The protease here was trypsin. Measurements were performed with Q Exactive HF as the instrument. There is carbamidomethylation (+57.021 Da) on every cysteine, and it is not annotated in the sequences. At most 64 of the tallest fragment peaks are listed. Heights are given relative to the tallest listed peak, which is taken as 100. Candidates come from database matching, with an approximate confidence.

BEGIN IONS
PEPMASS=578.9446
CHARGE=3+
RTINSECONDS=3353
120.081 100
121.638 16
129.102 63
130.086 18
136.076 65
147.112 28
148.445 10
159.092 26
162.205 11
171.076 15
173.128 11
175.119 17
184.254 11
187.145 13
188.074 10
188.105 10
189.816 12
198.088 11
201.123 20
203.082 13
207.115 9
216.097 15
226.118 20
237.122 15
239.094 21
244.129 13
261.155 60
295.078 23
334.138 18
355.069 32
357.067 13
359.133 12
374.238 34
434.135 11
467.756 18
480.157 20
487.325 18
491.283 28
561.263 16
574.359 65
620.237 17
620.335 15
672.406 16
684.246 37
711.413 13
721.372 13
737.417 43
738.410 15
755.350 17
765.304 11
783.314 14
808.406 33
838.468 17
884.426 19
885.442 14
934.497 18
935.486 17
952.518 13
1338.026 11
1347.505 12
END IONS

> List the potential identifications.
M(+15.99)M(+15.99)QGFGVNTYSLINK (prob. 99%)

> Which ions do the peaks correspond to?
120.081 -> F immonium | 129.102 -> y1-H2O | 130.086 -> y1-NH3 | 136.076 -> Y immonium | 147.112 -> y1 | 173.128 -> int(SL-CO) | 198.088 -> int(NT-H2O) | 201.123 -> int(SL) | 216.097 -> int(NT) | 244.129 -> y2-NH3 | 261.155 -> y2 | 295.078 -> b2 | 374.238 -> y3 | 467.756 -> y8-H2O++ | 480.157 -> b4 | 487.325 -> y4 | 574.359 -> y5 | 684.246 -> b6 | 737.417 -> y6 | 765.304 -> b7-H2O | 783.314 -> b7 | 838.468 -> y7 | 934.497 -> y8-H2O | 935.486 -> y8-NH3 | 952.518 -> y8

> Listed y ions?
y1, y2, y3, y4, y5, y6, y7 and y8.

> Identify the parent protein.
Catalase (ASPBRDRAFT_130627, A0A1L9UD77), residues 233 to 247.

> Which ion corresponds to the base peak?
m/z 120.081 corresponds to F immonium, i.e. the immonium ion of phenylalanine.